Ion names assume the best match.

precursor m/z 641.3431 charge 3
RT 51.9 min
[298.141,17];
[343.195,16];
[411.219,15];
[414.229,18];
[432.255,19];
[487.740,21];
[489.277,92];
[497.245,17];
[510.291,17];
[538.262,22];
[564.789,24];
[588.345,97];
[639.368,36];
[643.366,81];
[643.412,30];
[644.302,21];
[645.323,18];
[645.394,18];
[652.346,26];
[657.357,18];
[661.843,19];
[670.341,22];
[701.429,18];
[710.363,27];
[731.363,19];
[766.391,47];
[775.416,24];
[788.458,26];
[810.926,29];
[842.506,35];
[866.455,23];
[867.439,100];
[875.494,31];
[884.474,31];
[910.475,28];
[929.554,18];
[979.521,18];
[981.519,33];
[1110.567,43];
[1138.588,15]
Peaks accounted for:
432.255 → y4
489.277 → y5 +G
588.345 → y6 +V
701.429 → y7 +L
788.458 → y8 +S
875.494 → y9 +S
670.341 → b6
884.474 → b8 +IT
766.391 → b7-NH3
866.455 → b8-H2O
867.439 → b8-NH3
Peptide matches:
1) DLKPDTITYSSLVGGLSR 90%
Elemental formula: C84H140N22O29 | Intensity explained: 41% | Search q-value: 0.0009 | Residues the ladder does not order: D1-T6, I7-T8, G15-R18

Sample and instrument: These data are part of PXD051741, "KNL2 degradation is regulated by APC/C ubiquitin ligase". Sampled organism(s): Arabidopsis thaliana. The study asks how the kinetochore protein KNL2 is degraded in Arabidopsis and tests the role of the APC/C ubiquitin ligase. Tagged KNL2 was affinity-purified from Arabidopsis suspension cells, and the co-purified proteins were identified by gel-based LC-MS/MS to find interaction partners, including ubiquitin-pathway proteins. Conditions of this sample: extract: IgG bead affinity purification, in-gel tryptic digest. Proteolytic enzyme: trypsin. Data were collected on maXis.